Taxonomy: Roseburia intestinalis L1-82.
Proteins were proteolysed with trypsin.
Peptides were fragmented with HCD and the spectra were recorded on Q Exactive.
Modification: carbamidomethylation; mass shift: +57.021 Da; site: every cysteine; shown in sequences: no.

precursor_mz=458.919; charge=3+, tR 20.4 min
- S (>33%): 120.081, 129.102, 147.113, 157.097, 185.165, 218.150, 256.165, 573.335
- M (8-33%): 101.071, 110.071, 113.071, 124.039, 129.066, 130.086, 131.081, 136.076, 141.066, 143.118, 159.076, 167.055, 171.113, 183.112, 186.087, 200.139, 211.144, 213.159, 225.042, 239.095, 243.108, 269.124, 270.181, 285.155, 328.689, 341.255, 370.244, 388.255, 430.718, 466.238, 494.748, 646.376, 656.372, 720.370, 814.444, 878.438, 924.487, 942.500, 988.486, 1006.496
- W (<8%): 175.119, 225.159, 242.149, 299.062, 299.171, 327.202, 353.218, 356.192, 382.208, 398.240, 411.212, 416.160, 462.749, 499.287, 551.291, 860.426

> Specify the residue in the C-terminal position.
It is lysine (K).

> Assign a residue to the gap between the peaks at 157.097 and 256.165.
Difference 99.068, in line with valine (V) (residue mass 99.068).

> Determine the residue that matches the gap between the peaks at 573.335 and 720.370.
The residue mass of methionine (M) with oxidation is 147.035, which matches the gap of 147.035.

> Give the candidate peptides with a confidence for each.
VGVIGAGTM[+15.9949]GQGIAK (confidence 0.99)

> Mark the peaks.
101.07 [imm. Q] | 129.07 [internal GA] | 129.10 [a2] | 130.09 [y1-17] | 131.08 [internal GT-28] | 141.07 [internal GT-18] | 143.12 [internal IG-28] | 147.11 [y1] | 157.10 [b2] | 159.08 [internal GT] | 171.11 [internal IG] | 185.17 [internal VI-28] | 186.09 [internal GQ] | 200.14 [y2-18] | 213.16 [internal VI] | 218.15 [y2] | 242.15 [internal IGA] | 243.11 [internal GQG] | 256.17 [b3] | 270.18 [internal GVI] | 299.17 [internal QGI] | 327.20 [internal GVIG] | 356.19 [internal GQGI] | 370.24 [y4-18] | 388.26 [y4] | 411.21 [y8(2+)] | 430.72 [y9-18(2+)] | 466.24 [y10-18(2+)] | 494.75 [y11-18(2+)] | 499.29 [y5-17] | 551.29 [y12-18(2+)] | 573.34 [y6] | 656.37 [y7-64] | 720.37 [y7] | 814.44 [y9-64] | 860.43 [y9-18] | 878.44 [y9] | 942.50 [y11-64] | 988.49 [y11-18] | 1006.50 [y11]

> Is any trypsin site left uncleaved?
No missed cleavages.